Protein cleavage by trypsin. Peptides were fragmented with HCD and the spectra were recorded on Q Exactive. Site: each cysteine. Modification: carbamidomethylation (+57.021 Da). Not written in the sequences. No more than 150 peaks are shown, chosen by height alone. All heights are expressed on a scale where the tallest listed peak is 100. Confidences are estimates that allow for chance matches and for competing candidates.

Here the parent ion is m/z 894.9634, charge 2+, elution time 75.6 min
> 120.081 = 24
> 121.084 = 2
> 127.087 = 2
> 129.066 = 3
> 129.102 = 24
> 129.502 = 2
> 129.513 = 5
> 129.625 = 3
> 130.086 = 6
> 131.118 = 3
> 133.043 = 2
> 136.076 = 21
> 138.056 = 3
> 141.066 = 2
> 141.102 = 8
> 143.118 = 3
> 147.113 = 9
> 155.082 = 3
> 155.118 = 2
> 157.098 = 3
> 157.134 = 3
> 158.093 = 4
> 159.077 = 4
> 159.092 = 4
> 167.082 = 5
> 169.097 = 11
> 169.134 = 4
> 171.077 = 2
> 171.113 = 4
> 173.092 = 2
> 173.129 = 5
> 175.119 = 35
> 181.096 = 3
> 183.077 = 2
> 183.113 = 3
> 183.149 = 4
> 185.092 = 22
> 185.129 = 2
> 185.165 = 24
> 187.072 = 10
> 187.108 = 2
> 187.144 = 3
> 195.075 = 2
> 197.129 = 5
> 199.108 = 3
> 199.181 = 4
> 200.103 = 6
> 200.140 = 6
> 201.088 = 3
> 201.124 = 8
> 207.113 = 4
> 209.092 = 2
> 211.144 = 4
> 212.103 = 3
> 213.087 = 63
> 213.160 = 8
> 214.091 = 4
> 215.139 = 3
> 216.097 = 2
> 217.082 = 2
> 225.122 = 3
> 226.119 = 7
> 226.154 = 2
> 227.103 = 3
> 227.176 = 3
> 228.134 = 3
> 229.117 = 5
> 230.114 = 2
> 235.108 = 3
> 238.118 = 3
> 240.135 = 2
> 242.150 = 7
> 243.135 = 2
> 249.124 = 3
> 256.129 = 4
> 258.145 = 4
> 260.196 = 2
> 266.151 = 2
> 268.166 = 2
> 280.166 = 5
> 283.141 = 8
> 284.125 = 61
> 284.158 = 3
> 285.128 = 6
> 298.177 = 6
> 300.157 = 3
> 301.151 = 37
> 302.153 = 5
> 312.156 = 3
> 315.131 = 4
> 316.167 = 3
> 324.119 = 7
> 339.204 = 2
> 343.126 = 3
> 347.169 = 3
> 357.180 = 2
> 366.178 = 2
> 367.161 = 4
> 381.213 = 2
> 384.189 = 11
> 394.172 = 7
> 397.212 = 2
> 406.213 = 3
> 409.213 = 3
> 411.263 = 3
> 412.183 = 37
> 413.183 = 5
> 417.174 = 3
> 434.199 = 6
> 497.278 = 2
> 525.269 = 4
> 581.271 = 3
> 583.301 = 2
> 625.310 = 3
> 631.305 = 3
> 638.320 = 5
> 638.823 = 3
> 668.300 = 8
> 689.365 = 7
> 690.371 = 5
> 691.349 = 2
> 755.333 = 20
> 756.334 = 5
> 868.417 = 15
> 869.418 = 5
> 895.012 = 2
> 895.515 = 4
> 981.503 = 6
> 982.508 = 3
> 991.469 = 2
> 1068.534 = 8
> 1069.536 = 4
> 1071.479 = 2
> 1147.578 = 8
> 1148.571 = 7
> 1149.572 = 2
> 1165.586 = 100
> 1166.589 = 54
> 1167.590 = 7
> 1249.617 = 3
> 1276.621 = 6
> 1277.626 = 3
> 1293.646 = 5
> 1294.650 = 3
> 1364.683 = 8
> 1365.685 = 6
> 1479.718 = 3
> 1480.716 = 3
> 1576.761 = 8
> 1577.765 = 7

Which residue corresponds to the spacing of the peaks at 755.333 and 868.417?
Observed difference: 113.084. Matching residue: leucine or isoleucine (L/I). Residue mass: 113.084.

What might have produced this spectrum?
LVPDAQPSLLSSFSGDR [0.99]

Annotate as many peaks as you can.
1165.586 (y11) | 284.125 (internal PDA) | 1166.589 (y11 isotope) | 412.183 (internal PDAQ) | 175.119 (y1) | 120.081 (immonium F) | 185.165 (a2) | 755.333 (y7) | 868.417 (y8) | 384.189 (internal AQPS) | 1576.761 (y15) | 1147.578 (y11-H2O) | 1364.683 (y13) | 1068.534 (y10) | 668.300 (y6) | 213.160 (b2) | 1167.590 (y11 2nd isotope) | 1577.765 (y15 isotope) | 1148.571 (y11-H2O isotope) | 1365.685 (y13 isotope) | 298.177 (internal PSL) | 981.503 (y9) | 1276.621 (y12-NH3) | 434.199 (y4) | 285.128 (internal PDA isotope) | 756.334 (y7 isotope) | 869.418 (y8 isotope) | 280.166 (internal PSL-H2O) | 638.320 (y12-H2O^2) | 413.183 (internal PDAQ isotope) | 1293.646 (y12) | 1069.536 (y10 isotope) | 315.131 (internal DAQ) | 158.093 (y1-NH3) | 1277.626 (y12-NH3 isotope) | 347.169 (y3) | 1480.716 (y14 isotope) | 1479.718 (y14) | 417.174 (y4-NH3) | 581.271 (y5) | 1294.650 (y12 isotope) | 982.508 (y9 isotope) | 411.263 (internal PSLL) | 638.823 (y12-H2O^2 isotope) | 312.156 (internal VPD) | 583.301 (y11^2) | 1149.572 (y11-H2O 2nd isotope) | 121.084 (immonium F isotope)

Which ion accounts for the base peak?
The ion y11 gives the peak at m/z 1165.586; it corresponds to the last 11 residues (PSLLSSFSGDR), charge 1+.

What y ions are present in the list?
y1, y3, y4, y5, y6, y7, y8, y9, y10, y11, y12, y13, y14 and y15.